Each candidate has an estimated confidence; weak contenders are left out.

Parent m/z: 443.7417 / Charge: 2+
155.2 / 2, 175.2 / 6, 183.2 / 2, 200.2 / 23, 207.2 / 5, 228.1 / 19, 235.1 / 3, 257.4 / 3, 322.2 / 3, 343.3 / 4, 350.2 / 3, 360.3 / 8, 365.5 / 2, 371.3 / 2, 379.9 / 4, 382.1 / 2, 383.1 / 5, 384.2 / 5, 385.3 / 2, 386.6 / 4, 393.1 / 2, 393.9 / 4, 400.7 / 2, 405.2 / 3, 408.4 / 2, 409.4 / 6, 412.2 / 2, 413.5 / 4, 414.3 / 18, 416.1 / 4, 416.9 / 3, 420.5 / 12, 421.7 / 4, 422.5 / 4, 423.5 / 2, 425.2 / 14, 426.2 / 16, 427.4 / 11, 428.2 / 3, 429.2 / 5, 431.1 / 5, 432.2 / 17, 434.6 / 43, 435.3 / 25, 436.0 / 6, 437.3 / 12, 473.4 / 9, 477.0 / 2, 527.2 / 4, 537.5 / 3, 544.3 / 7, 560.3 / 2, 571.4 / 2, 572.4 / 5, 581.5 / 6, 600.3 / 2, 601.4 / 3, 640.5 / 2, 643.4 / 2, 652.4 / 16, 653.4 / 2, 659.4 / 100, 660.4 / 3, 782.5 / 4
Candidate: NIDAINAR
Certainty: 95%
Could also be: n/a
Modifications: none
Explained intensity: 46%
Bonds covered: 5 of 7
Precursor neutral mass: 885.469 Da
Peaks accounted for:
mz,ion
659.4,y6
434.6,precursor-18^2
200.2,a2
228.1,b2
414.3,b4
473.4,y4
360.3,y3
544.3,y5
175.2,y1
660.4,y6 iso1

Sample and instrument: The study covers Bathymodiolus thermophilus and Bathymodiolus azoricus. Conditions of this sample: material: gill tissue. The protease used was trypsin. Low-resolution MS/MS; allow 0.5 m/z on fragment masses.